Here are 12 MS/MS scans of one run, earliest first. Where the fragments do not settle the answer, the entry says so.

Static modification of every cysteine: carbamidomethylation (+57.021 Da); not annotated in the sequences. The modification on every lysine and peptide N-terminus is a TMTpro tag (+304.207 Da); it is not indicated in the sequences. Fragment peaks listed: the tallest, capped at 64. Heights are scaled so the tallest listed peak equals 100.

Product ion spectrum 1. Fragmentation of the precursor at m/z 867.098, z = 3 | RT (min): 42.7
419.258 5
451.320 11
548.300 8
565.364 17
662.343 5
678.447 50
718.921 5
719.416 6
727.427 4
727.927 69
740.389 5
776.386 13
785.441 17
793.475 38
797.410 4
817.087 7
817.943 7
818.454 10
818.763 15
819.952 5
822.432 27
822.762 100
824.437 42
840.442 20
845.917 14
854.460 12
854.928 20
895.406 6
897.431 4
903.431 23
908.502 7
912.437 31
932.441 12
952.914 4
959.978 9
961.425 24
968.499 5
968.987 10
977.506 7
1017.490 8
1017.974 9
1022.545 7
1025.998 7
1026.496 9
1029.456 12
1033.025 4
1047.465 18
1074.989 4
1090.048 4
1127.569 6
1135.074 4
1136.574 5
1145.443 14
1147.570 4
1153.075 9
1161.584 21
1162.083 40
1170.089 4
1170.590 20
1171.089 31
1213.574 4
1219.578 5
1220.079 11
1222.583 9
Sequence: NENNSS(ph)DKNDDINK
Confidence in the match: 65%
Could also be: NENNS(ph)SDKNDDINK (35%)
From protein: Uncharacterized protein (PF3D7_1007400, Q8IJW8)
Annotation (best match):
ion	m/z
b1	419.258
y1	451.320
b2	548.300
y2	565.364
b3	662.343
y3	678.447
y7-H2O(2+)	718.921
y7-NH3(2+)	719.416
y7(2+)	727.927
b8-H3PO4(2+)	740.389
b4	776.386
y8(2+)	785.441
y4	793.475
b9-H3PO4(2+)	797.410
y9-H3PO4(2+)	819.952
b10-H3PO4(2+)	854.928
b10-NH3(2+)	895.406
y5	908.502
b6-H3PO4	932.441
b11-NH3(2+)	952.914
b11(2+)	961.425
b12-H3PO4(2+)	968.987
y12-H3PO4(2+)	977.506
y12-H2O(2+)	1017.490
b12(2+)	1017.974
y6	1022.545
b13-H3PO4(2+)	1025.998
y12(2+)	1026.496
b7-H3PO4	1047.465
b13(2+)	1074.989
b7	1145.443

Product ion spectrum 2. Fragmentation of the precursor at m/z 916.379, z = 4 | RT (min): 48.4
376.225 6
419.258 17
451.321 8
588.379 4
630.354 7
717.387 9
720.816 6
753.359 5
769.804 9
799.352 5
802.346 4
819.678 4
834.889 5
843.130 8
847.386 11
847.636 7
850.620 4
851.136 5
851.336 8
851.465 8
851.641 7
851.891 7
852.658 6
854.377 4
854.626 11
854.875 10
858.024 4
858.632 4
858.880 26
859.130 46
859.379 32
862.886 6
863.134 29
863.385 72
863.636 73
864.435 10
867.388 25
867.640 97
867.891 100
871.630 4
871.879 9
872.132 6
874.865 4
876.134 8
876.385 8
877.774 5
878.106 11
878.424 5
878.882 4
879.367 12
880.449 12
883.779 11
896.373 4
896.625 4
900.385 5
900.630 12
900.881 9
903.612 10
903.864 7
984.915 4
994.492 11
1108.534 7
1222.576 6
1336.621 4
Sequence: NPNSYNNNNNM(ox)NSYYSHNS(ph)S(ph)DYHK
Confidence in the match: 20%
Could also be: NPNSYNNNNNM(ox)NSYYS(ph)HNS(ph)SDYHK (20%); NPNSYNNNNNM(ox)NSYYS(ph)HNSS(ph)DYHK (15%); NPNSYNNNNNM(ox)NSYYSHNSS(ph)DY(ph)HK (15%); something unlisted (30%)
Annotation (best match):
ion	m/z
y3(2+)	376.225
b1	419.258
y1	451.321
y2	588.379
b3	630.354
b4	717.387
y9-H3PO4(2+)	720.816
y9(2+)	769.804
y10-H3PO4(2+)	802.346
y10(2+)	851.336
b5	880.449
prec-CH4SO(4+)	900.385
prec-CH4SO(4+) iso1	900.630
prec-CH4SO(4+) iso2	900.881
b6	994.492
b7	1108.534
b8	1222.576
b9	1336.621

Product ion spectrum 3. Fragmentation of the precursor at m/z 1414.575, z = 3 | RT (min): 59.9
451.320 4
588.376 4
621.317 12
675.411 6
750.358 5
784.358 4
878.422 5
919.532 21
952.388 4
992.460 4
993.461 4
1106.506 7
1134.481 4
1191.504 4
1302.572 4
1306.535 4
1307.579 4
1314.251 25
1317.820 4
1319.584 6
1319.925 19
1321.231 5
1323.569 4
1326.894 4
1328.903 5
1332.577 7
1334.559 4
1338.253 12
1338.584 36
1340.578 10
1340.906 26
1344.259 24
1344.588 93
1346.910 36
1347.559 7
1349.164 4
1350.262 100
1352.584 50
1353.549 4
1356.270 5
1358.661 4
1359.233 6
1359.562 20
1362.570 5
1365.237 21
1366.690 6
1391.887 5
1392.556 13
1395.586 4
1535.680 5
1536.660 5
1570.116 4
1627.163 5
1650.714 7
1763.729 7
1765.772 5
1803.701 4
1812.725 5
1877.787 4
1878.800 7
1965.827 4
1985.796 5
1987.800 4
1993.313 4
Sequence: NSDEQNNSNNNNNNSSSSNFCS(ph)NNNS(ph)PFSHK
Confidence in the match: 15%
Could also be: NSDEQNNSNNNNNNSS(ph)SSNFCSNNNS(ph)PFSHK (15%); NSDEQNNSNNNNNNS(ph)SSSNFCSNNNS(ph)PFSHK (15%); NSDEQNNSNNNNNNSSSS(ph)NFCSNNNS(ph)PFSHK (15%); something unlisted (40%)
Annotation (best match):
ion	m/z
y1	451.320
y2	588.376
b3	621.317
y3	675.411
b4	750.358
b5	878.422
y5	919.532
b6	992.460
b6 iso1	993.461
b7	1106.506
b9	1307.579
b11	1535.680
b14	1877.787
b14 iso1	1878.800

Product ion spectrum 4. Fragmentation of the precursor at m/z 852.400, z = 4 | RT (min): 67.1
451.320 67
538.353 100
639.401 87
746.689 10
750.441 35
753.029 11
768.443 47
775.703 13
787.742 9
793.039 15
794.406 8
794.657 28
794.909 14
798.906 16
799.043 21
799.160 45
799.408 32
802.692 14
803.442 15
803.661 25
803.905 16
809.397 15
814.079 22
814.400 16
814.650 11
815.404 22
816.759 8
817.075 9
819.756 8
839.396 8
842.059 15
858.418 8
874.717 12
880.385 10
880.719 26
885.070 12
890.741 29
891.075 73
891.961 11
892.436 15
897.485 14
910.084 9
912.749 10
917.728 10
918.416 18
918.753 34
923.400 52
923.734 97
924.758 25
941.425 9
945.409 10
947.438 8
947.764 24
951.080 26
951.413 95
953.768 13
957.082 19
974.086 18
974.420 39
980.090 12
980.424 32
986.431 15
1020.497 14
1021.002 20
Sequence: KRTNIY(ph)DSDEESESS(ph)EETSK
Confidence in the match: 20%
Could also be: KRTNIY(ph)DSDEESES(ph)SEETSK (15%); KRTNIYDSDEESES(ph)S(ph)EETSK (10%); KRTNIYDS(ph)DEESESS(ph)EETSK (10%); something unlisted (45%)
Annotation (best match):
ion	m/z
y1	451.320
y2	538.353
y3	639.401
y4	768.443
b16(3+)	880.385
b16(3+) iso1	880.719
y5	897.485
b17(3+)	923.400
b17(3+) iso1	923.734
b18(3+)	957.082
b11(2+)	1020.497
b11(2+) iso1	1021.002

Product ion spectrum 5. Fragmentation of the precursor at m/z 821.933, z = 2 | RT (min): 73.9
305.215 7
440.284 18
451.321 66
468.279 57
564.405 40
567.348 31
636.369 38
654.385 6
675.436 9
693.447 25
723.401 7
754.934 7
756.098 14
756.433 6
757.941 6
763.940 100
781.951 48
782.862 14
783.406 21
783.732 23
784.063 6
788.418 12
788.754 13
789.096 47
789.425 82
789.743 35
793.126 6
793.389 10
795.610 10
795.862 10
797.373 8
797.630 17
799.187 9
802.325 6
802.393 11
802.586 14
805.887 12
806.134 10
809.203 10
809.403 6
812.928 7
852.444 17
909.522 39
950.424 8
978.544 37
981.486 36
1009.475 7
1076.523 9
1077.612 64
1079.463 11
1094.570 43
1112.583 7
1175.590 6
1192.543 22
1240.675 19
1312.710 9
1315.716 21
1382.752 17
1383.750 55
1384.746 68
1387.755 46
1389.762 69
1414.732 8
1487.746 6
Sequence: YVS(ph)SEELK
Confidence in the match: 90%
Could also be: YVSS(ph)EELK (10%)
PTMs: phosphorylation on S3 | Elemental formula: C58[13C]14H118N11[15N]4O25P | From protein: Protein DOP1 homolog PFC0245c (PFC0245c, O97239)
Annotation (best match):
ion	m/z
intact tag	305.215
a1	440.284
y1	451.321
b1	468.279
y2	564.405
b2	567.348
b3-H3PO4	636.369
y3-H2O	675.436
y3	693.447
b4-H3PO4	723.401
prec-H2O(2+)	812.928
b5-H3PO4	852.444
y5	909.522
b5	950.424
y6-H3PO4	978.544
b6-H3PO4	981.486
y6	1076.523
y7-H3PO4	1077.612
b6	1079.463
b7-H3PO4	1094.570
y7	1175.590
b7	1192.543

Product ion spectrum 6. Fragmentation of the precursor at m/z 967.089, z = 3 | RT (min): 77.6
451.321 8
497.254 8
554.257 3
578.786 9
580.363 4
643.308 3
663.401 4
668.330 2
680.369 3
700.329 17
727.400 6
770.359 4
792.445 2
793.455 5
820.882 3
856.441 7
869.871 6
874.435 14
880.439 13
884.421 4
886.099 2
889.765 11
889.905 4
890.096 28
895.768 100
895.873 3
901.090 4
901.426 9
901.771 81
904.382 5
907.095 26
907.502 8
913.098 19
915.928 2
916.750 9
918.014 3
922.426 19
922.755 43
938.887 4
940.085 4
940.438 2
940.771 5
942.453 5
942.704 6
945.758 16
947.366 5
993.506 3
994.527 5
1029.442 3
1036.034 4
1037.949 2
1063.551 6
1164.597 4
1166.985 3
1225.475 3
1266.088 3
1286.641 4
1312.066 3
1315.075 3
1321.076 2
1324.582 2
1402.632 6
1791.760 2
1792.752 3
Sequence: NFNLNSS(ph)TGT(ph)NEYHEM(ox)EK
Confidence in the match: 95%
PTMs: phosphorylation on S7, phosphorylation on T10 and oxidation on M16 | Elemental formula: C104[13C]14H183N27[15N]4O47P2S | From protein: Protein FAM33A (PF3D7_0307500, O97253)
Annotation:
ion	m/z
y1	451.321
y5(2+)	497.254
y6(2+)	578.786
y2	580.363
y7(2+)	643.308
y3-CH4SO	663.401
y8-CH4SO(2+)	668.330
b3	680.369
y8(2+)	700.329
y3	727.400
y10-H3PO4(2+)	770.359
y4-CH4SO	792.445
b4	793.455
y11-H3PO4(2+)	820.882
y4	856.441
y11(2+)	869.871
y12-H3PO4(2+)	904.382
b5	907.502
prec-CH4SO(3+)	945.758
y5	993.506
b6	994.527
b15-H3PO4(2+)	1037.949
b7-H3PO4	1063.551
b8-H3PO4	1164.597
b10-H3PO4	1402.632

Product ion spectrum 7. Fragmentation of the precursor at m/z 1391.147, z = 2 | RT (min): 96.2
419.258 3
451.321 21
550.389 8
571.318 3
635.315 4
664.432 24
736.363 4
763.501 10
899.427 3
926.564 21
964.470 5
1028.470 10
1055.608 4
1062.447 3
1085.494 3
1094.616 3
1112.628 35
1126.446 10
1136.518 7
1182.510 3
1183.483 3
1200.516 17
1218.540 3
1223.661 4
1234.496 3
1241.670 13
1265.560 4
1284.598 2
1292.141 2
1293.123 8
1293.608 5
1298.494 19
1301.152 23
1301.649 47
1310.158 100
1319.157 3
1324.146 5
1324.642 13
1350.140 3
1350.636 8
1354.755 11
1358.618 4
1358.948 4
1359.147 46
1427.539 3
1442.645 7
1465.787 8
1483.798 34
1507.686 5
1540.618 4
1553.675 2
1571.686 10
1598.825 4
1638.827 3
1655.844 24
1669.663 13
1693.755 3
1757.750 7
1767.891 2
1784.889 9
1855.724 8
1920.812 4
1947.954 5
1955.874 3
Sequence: NM(ox)S(ph)TYEGDELEGEYVNVK
Confidence in the match: 85%
Could also be: NM(ox)ST(ph)YEGDELEGEYVNVK (15%)
PTMs: oxidation on M2 and phosphorylation on S3 | Elemental formula: C104[13C]14H184N23[15N]4O45PS | From protein: Uncharacterized protein (PF3D7_0703200, Q8IC38)
Annotation (best match):
ion	m/z
b1	419.258
y1	451.321
y2	550.389
b3-H3PO4	635.315
y3	664.432
b4-H3PO4	736.363
y4	763.501
b5-H3PO4	899.427
y5	926.564
b6-H3PO4	1028.470
y6	1055.608
b6-CH4SO	1062.447
b7-H3PO4	1085.494
y7-H2O	1094.616
y7	1112.628
b6	1126.446
b8-H3PO4	1200.516
y8-H2O	1223.661
b8-CH4SO	1234.496
y8	1241.670
b8	1298.494
y9	1354.755
prec-CH4SO(2+)	1359.147
b9	1427.539
b10-H3PO4	1442.645
y10-H2O	1465.787
y10	1483.798
b10	1540.618
b11-H3PO4	1571.686
y11	1598.825
y12-NH3	1638.827
y12	1655.844
b11	1669.663
b13-H3PO4	1757.750
y13	1784.889
b13	1855.724
b14-H3PO4	1920.812
y14	1947.954

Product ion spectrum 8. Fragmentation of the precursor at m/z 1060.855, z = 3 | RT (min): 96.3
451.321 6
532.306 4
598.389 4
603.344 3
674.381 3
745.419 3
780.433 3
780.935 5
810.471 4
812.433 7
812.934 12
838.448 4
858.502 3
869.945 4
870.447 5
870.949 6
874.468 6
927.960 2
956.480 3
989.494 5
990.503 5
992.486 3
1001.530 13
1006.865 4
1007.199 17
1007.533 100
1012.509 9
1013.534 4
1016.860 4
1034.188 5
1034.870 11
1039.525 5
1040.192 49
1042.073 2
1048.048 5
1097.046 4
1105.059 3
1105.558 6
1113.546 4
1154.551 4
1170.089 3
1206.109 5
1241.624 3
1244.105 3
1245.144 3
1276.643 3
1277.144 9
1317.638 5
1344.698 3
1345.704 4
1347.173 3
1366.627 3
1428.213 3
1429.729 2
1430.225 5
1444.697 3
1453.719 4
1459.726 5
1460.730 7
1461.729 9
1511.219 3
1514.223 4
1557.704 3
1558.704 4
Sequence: SAS(ph)AAAILEEDDSKDDM(ox)EFK
Confidence in the match: 65%
Could also be: S(ph)ASAAAILEEDDSKDDM(ox)EFK (25%)
From protein: Rhoptry-associated protein 1 (PF3D7_1410400, Q8ILZ1)
Annotation (best match):
ion	m/z
y1	451.321
b3-H3PO4	532.306
y2	598.389
b4-H3PO4	603.344
b5-H3PO4	674.381
b6-H3PO4	745.419
y8-CH4SO(2+)	780.433
y8-CH4SO(2+) iso1	780.935
y4-CH4SO	810.471
y8(2+)	812.433
y8(2+) iso1	812.934
b7-H3PO4	858.502
y9(2+)	869.945
y9(2+) iso1	870.447
y9(2+) iso2	870.949
y4	874.468
b7	956.480
y5	989.494
y5 iso1	990.503
prec-CH4SO(3+)	1039.525
b16-H3PO4(2+)	1105.059
b16-H3PO4(2+) iso1	1105.558
b11-H3PO4	1344.698
b11-H3PO4 iso1	1345.704
b12-H3PO4	1459.726
b12-H3PO4 iso1	1460.730
b12-H3PO4 iso2	1461.729
b12	1557.704
b12 iso1	1558.704

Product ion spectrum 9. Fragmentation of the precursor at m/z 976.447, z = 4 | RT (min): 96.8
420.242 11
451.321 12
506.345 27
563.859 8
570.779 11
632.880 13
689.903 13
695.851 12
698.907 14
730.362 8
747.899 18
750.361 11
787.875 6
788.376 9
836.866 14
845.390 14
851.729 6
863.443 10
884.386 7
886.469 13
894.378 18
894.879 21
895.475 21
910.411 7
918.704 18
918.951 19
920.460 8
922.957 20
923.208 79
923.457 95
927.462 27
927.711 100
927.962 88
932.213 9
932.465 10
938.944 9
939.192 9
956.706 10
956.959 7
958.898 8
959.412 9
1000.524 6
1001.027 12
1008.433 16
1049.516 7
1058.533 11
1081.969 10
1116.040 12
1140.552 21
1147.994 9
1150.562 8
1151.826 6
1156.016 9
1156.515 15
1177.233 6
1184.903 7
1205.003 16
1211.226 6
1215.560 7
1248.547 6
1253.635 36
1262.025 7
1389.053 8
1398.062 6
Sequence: DESNLNYLHS(ph)DDEVFMDNSS(ph)DQKK
Confidence in the match: 75%
Could also be: DESNLNYLHS(ph)DDEVFMDNS(ph)SDQKK (25%)
From protein: PH domain-containing protein (PF3D7_1141300, Q8IHV2)
Annotation (best match):
ion	m/z
b1	420.242
y1	451.321
y3(2+)	506.345
y4(2+)	563.859
b9(2+)	695.851
y7-H3PO4(2+)	698.907
b10-H3PO4(2+)	730.362
y7(2+)	747.899
b4	750.361
b11-H3PO4(2+)	787.875
b11-H3PO4(2+) iso1	788.376
b11(2+)	836.866
b12-H3PO4(2+)	845.390
b5	863.443
b12(2+)	894.378
b12(2+) iso1	894.879
y10-H3PO4(2+)	895.475
b13(2+)	958.898
b14(2+)	1008.433
y12-H2O(2+)	1049.516
b15(2+)	1081.969
y13(2+)	1116.040
b7	1140.552
b17-H3PO4(2+)	1156.016
b17-H3PO4(2+) iso1	1156.515
b17(2+)	1205.003
b8	1253.635
b18(2+)	1262.025

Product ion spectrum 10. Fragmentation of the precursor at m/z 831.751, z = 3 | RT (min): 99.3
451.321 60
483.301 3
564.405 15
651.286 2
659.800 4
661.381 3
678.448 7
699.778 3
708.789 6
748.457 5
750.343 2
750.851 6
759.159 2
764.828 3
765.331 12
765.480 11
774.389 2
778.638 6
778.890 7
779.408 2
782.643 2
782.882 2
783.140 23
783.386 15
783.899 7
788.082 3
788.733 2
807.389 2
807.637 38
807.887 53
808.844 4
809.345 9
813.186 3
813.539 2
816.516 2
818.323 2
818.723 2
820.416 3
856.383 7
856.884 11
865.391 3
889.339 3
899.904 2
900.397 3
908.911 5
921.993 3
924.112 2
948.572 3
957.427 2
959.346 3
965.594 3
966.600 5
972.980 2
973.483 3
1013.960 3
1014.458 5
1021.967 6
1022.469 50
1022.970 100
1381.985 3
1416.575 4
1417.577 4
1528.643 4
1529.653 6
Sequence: ENLDNNS(ph)EDISLSNIK
Confidence in the match: 90%
PTMs: phosphorylation on S7 | Elemental formula: C89[13C]14H172N23[15N]4O41P | From protein: SWIB/MDM2 domain-containing protein (PF3D7_0611400, C6KSV9)
Annotation:
ion	m/z
y1	451.321
y6(2+)	483.301
y2	564.405
b3	661.381
y3	678.448
y4-NH3	748.457
y4	765.480
y6-NH3	948.572
y6	965.594
y14(2+)	973.483
b10	1528.643
b10 iso1	1529.653

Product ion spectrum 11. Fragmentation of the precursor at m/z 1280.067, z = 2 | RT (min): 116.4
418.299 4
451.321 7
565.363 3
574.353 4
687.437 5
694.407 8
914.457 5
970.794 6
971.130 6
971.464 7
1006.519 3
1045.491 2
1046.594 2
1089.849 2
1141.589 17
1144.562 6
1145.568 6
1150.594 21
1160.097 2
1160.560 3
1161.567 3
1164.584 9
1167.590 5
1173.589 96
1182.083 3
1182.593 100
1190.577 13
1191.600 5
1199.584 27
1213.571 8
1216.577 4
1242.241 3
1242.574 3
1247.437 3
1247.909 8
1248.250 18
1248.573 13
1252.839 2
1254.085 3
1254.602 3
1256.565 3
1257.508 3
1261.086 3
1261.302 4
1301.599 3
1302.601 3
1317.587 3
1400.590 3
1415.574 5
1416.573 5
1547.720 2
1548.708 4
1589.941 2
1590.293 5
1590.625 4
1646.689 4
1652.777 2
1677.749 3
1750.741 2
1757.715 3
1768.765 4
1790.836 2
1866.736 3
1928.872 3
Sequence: ISS(ph)IEMVS(ph)YEM(ox)DENK
Confidence in the match: 60%
Could also be: IS(ph)SIEMVS(ph)YEM(ox)DENK (35%)
From protein: glutamate--cysteine ligase (PF3D7_0918900, Q8I2W4)
Annotation (best match):
ion	m/z
b1	418.299
y1	451.321
y2	565.363
b3-H3PO4	574.353
b4-H3PO4	687.437
y3	694.407
b5	914.457
b6	1045.491
b7-H3PO4	1046.594
b7	1144.562
b7 iso1	1145.568
y7	1248.573
y8-H3PO4	1317.587
y8	1415.574
y8 iso1	1416.573
y11-NH3	1757.715

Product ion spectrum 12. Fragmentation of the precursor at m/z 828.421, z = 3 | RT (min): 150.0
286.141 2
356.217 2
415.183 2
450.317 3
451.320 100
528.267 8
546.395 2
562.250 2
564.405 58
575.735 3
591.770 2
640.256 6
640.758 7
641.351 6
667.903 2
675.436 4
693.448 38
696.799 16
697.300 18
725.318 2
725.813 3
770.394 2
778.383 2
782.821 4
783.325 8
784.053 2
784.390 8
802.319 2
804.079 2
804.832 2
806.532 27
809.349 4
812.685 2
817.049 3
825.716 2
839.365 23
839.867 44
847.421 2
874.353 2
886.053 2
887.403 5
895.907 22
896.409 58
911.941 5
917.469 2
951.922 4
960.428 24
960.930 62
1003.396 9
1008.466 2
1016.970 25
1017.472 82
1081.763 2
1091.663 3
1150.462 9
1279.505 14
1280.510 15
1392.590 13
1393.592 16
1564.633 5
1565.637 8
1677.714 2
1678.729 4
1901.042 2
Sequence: TGS(ph)DEEFEIGDILEIK
Confidence in the match: 70%
Could also be: T(ph)GSDEEFEIGDILEIK (25%)
From protein: Heterochromatin protein 1 (PF3D7_1220900, Q8I5K4)
Annotation (best match):
ion	m/z
internal-IGD	286.141
internal-ILE	356.217
internal-EIGD	415.183
y1	451.320
y2-H2O	546.395
y2	564.405
y3-H2O	675.436
y3	693.448
y4	806.532
b5	874.353
b6	1003.396
y7	1091.663
b7	1150.462
b8	1279.505
b8 iso1	1280.510
b9	1392.590
b9 iso1	1393.592
b11	1564.633
b11 iso1	1565.637
b12	1677.714
b12 iso1	1678.729

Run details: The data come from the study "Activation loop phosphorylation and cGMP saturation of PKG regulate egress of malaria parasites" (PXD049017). Sample organism: Plasmodium falciparum 3D7. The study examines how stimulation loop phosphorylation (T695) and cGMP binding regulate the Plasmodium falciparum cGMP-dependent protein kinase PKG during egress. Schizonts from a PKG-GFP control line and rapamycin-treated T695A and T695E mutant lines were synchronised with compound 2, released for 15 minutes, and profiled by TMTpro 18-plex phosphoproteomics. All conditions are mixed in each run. Conditions of this sample: strain: 3D7; material: schizonts; treatment: compound 2 for 2 h then washout for 15 min; extract: phosphopeptides (SMOAC TiO2 and Fe-NTA), high pH reversed-phase fraction; tmt mix: PKG-GFP control, pkg T695A and pkg T695E lines (rapamycin treated), 3 biological x 2 technical replicates; fraction: 4. Digested with trypsin. MS instrument: Orbitrap Eclipse | fragmentation: CID.